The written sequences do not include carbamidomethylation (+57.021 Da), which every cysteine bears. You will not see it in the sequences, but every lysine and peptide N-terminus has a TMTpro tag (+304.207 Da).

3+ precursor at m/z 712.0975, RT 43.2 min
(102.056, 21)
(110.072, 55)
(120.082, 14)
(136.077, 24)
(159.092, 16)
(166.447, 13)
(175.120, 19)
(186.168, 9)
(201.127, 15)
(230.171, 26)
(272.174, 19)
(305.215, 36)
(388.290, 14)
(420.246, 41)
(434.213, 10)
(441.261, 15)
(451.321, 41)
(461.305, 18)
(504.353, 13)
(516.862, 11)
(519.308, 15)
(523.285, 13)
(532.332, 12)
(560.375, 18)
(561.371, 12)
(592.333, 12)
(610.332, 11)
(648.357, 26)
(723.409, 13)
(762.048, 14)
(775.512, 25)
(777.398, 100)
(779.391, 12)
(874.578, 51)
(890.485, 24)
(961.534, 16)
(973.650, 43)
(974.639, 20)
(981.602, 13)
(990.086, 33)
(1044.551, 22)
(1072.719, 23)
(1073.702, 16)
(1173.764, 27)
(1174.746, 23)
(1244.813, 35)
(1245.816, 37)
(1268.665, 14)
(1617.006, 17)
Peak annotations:
* 175.12 = y1
* 272.17 = y2
* 775.51 = y4
* 874.58 = y5
* 973.65 = y6
* 1072.72 = y7
* 1173.76 = y8
* 1244.81 = y9
* 420.25 = b1
* 519.31 = b2
* 648.36 = b3
* 777.40 = b4
* 890.49 = b5
* 961.53 = b6
* 1044.55 = b7-H2O
* 504.35 = internal AK
* 102.06 = imm. E
* 305.22 = intact tag
* 1245.82 = y9 13C
Proposed sequence: DVEEIATVVVAKPR
Est. probability: 0.99
Modifications: only the fixed ones | Chemical formula: C83[13C]14H166N20[15N]4O28 | Calculated monoisotopic mass: 2133.2654 Da | Precursor error: +2.4 ppm | Intensity explained: 53% | Backbone bonds with an ion: 12 of 13 | Source protein: Protein LLP homolog (Llph, Q9D945) | Protein's organism: Mus musculus | Order taken from the database: A11-K12

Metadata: Organism of origin: Mus musculus. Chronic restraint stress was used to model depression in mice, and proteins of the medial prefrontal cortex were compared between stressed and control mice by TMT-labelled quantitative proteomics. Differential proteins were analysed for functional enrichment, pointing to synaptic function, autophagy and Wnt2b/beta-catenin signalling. Recorded for this sample: material: medial prefrontal cortex. The proteins had been digested by trypsin. These spectra were measured on Orbitrap Fusion Lumos.